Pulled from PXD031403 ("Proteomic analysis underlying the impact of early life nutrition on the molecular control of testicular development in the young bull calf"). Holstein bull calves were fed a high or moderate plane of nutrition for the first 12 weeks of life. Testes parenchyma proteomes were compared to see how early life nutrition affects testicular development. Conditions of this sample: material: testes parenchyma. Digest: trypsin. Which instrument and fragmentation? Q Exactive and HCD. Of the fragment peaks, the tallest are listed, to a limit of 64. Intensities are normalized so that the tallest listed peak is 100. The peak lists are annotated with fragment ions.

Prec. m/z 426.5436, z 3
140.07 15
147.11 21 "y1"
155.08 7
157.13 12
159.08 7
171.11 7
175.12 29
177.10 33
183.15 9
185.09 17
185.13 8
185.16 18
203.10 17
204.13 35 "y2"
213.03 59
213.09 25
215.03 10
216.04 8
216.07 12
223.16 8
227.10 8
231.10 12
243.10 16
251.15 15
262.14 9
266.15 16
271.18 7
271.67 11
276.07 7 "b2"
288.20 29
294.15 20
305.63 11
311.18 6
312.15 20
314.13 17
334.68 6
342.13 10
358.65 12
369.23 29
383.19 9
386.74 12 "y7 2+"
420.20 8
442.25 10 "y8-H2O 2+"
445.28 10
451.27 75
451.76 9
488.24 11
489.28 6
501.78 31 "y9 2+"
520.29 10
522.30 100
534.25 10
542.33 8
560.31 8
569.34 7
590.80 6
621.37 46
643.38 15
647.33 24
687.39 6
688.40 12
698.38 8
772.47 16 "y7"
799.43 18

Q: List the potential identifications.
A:
1) DC[+57.0215]TEALRLDGK (confidence 0.99)

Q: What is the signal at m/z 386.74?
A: m/z 386.74 is identified as y7 2+, representing the last 7 residues (ALRLDGK), charge 2+.

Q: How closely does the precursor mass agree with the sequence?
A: +0.6 ppm, based on a calculated m/z of 426.5433.

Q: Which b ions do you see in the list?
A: b2.

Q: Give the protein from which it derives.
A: Translocase of outer mitochondrial membrane 34 (TOMM34, A0ABI0NLH2), residues 264 to 274.